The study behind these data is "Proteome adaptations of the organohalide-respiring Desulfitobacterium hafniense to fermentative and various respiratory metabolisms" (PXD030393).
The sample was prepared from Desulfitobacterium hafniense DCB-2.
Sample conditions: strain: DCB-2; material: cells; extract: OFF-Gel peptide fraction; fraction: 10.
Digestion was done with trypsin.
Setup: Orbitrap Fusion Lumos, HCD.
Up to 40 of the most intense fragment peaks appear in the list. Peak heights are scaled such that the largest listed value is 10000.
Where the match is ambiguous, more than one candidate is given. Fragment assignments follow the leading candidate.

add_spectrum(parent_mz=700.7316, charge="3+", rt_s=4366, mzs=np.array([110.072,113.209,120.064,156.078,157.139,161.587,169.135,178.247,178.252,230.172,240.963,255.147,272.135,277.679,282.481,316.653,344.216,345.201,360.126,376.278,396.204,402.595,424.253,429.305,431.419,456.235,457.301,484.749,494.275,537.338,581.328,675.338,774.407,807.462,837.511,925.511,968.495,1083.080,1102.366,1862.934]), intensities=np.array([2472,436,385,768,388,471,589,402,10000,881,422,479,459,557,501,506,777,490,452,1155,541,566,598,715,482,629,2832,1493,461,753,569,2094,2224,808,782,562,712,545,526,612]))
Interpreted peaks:
imm. H 110.072
intact tag 230.172
y1 376.278
b6 2+ 456.235
b7 2+ 484.749
b4 675.338
b5 774.407
y5 837.511
b7 968.495
Potential peptides:
  [+229.1629]-MGQEVHGVPVFNTVK[+229.1629] - fairly confident
PTMs: a TMT 6/10/11-plex tag on the N-terminus and a TMT 6/10/11-plex tag on K15
Intensity explained: 30%
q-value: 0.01
Protein: CoA-binding domain protein (Dhaf_3087, B8G049)
Location: 44-58
Protein's organism: Desulfitobacterium hafniense